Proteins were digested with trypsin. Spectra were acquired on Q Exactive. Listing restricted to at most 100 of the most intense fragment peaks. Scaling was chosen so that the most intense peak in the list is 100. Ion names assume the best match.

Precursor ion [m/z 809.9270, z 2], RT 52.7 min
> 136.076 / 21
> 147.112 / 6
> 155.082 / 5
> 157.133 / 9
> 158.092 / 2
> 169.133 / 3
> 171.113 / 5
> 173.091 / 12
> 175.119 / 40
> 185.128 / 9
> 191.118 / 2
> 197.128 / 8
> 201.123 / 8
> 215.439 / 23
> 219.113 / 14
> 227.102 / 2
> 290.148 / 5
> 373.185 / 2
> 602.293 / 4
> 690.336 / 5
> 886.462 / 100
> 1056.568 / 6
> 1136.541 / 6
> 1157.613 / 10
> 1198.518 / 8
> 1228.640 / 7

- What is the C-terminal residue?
  Lysine, written K.

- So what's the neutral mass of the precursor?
  1617.839 Da; that is (m/z − 1.00728) times 2.

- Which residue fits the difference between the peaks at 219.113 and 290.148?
  The spacing of 71.035 matches alanine (A), whose residue mass is 71.037.

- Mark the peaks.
  - y1+, 147.112
- internal AT-H2O, 155.082
- internal PV-CO, 169.133
- internal GI, 171.113
- internal AT, 173.091
- a2+, 191.118
- internal PV, 197.128
- b2+, 219.113
- b3+, 290.148
- b4-H2O+, 373.185
- b7-H2O+, 602.293
- y7+, 690.336
- y9+, 886.462
- y11+, 1056.568
- y12+, 1157.613
- y13+, 1228.640

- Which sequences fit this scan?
  AFATATGIPVADTQAGK, 99%

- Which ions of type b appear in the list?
  b2 and b3.

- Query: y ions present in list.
  y1, y7, y9, y11, y12 and y13.